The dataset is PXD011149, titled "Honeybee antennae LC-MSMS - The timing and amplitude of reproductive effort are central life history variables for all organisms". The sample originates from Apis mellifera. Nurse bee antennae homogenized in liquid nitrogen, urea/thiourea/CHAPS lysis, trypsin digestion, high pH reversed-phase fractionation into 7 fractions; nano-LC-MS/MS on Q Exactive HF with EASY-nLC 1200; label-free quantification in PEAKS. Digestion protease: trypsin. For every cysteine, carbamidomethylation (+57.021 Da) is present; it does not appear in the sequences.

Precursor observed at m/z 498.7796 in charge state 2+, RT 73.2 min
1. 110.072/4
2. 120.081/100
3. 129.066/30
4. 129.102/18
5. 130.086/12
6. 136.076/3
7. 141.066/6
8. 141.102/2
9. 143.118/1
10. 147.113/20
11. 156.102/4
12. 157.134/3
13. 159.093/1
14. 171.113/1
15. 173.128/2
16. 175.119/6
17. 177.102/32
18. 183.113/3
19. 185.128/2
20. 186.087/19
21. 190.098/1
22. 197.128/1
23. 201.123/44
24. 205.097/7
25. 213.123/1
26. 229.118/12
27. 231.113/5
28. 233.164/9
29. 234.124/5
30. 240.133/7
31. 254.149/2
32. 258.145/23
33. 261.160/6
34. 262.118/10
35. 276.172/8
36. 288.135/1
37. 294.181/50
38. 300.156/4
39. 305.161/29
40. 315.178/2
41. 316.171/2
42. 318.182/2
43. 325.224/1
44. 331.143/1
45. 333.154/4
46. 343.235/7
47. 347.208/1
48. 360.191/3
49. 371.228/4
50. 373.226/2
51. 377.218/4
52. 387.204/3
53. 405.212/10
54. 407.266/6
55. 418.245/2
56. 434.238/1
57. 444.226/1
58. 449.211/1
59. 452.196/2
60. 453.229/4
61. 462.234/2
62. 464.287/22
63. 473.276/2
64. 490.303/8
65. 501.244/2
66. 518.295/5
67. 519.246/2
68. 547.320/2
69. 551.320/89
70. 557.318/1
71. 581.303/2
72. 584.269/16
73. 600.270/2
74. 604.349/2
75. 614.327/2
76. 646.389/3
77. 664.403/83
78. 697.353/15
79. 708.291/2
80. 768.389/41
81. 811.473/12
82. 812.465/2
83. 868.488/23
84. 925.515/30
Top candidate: AGGFLSGLFK [secure]
Modified residues: none | Chemical formula: C48H73N11O12 | Theoretical neutral mass: 995.5440 Da | Mass error: +0.6 ppm | Bond coverage: 9 of 9 | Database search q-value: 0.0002 | Observed mass: 995.545 Da | Order not fixed by the main ion series: none
Fragment assignments: 147.11 y1, 294.18 y2, 407.27 y3, 464.29 y4, 551.32 y5, 664.40 y6, 811.47 y7, 868.49 y8, 925.52 y9, 129.07 b2, 186.09 b3, 333.15 b4, 129.10 y1-H2O, 130.09 y1-NH3, 276.17 y2-H2O, 646.39 y6-H2O, 305.16 a4, 143.12 GL-CO internal, 171.11 GL internal, 173.13 LS-CO internal, 177.10 GF-CO internal, 183.11 LS-H2O internal, 201.12 LS internal, 205.10 GF internal, 233.16 FL-CO internal, 240.13 LSG-H2O internal, 258.15 LSG internal, 261.16 FL internal, 262.12 GGF internal, 318.18 GFL internal, 371.23 LSGL internal, 405.21 GFLS internal, 120.08 immonium F
Likely also present: DIALMMFR, charge 2, m/z 498.75; its peaks: 175.12 y1, 229.12 b2, 300.16 b3, 453.23 y3, 584.27 y4, 697.35 y5, 768.39 y6